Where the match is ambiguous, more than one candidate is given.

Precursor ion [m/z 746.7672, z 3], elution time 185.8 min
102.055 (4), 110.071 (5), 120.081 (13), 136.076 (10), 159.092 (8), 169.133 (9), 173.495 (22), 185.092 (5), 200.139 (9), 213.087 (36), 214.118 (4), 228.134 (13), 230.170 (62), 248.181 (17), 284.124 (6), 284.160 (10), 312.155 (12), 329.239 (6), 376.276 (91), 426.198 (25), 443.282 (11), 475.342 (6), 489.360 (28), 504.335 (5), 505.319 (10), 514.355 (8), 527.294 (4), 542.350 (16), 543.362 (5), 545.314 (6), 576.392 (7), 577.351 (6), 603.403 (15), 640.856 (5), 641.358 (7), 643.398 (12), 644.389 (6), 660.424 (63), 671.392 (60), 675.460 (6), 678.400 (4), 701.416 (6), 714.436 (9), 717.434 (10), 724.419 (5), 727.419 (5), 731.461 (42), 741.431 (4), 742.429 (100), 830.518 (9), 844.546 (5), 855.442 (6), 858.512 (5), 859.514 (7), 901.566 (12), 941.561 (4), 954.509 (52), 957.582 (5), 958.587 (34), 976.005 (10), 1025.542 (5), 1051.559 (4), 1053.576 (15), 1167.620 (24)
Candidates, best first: {"[+229.1629]-VNVEAPDVNIGGLAGNLK[+229.1629]": "firm, 99%"}
Mods: a TMT 6/10/11-plex tag on the N-terminus and a TMT 6/10/11-plex tag on K18
Elemental formula: C93[13C]8H170N24[15N]2O30
Calculated monoisotopic mass: 2237.2785 Da
Mass error: +0.6 ppm
Explained intensity: 76%
Bonds covered: 16 of 17
Observed mass: 2237.280 Da
Identified fragments: y1 = 376.276 | y2 = 489.360 | y3 = 603.403 | y4 = 660.424 | y5 = 731.461 | y6 = 844.546 | y7 = 901.566 | y8 = 958.587 | b1 = 329.239 | b2 = 443.282 | b3 = 542.350 | b4 = 671.392 | b5 = 742.429 | b7 = 954.509 | b8 = 1053.576 | b9 = 1167.620 | y4-17 = 643.398 | y5-17 = 714.436 | y8-17 = 941.561 | b5-18 = 724.419 | a3 = 514.355 | internal PD-28 = 185.092 | internal NI-28 = 200.139 | internal PD = 213.087 | internal NV = 214.118 | internal NI = 228.134 | internal APD = 284.124 | internal PDV = 312.155 | internal PDVN = 426.198 | imm(E) = 102.055 | intact tag = 230.170

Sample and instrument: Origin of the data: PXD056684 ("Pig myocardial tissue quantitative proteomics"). Material from Sus scrofa domesticus was analysed. Experimental condition: strain: Large White; material: myocardial tissue. Digestion protease: trypsin. Acquisition: HCD on Orbitrap Fusion.